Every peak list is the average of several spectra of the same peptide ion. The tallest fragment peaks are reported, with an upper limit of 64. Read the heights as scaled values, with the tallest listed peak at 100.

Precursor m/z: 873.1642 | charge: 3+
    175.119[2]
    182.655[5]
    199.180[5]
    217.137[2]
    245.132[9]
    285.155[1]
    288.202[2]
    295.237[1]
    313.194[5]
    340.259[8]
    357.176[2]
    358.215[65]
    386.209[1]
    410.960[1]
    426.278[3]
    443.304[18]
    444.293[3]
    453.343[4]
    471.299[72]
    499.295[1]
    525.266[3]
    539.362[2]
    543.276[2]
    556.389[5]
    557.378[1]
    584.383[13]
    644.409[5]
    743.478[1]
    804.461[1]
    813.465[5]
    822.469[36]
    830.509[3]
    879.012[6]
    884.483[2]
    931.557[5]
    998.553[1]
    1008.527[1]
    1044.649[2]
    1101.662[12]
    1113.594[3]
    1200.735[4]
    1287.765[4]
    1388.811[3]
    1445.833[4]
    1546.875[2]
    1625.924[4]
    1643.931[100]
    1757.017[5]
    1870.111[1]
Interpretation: MSRIIM(ox)LIPTGTSVGLTSVSLGVIR 55% or M(ox)SRIIMLIPTGTSVGLTSVSLGVIR 45%
Too few site-determining ions to place the modification firmly.
Protein match: Phosphate acetyltransferase (pta, P0A9M8)
Protein positions: 1-25
Identified fragments for the leading candidate:
175.12: y1+
288.20: y2+
444.29: y4+
557.38: y5+
644.41: y6+
743.48: y7+
830.51: y8+
931.56: y9+
1044.65: y10+
1101.66: y11+
1200.74: y12+
1287.77: y13+
1388.81: y14+
1445.83: y15+
1546.88: y16+
1643.93: y17+
822.47: y17++
1757.02: y18+
879.01: y18++
1870.11: y19+
426.28: y4-H2O+
1625.92: y17-H2O+
357.18: int PTGT
543.28: int PTGTSV

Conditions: The specimen is from Escherichia coli. Fragmentation by HCD.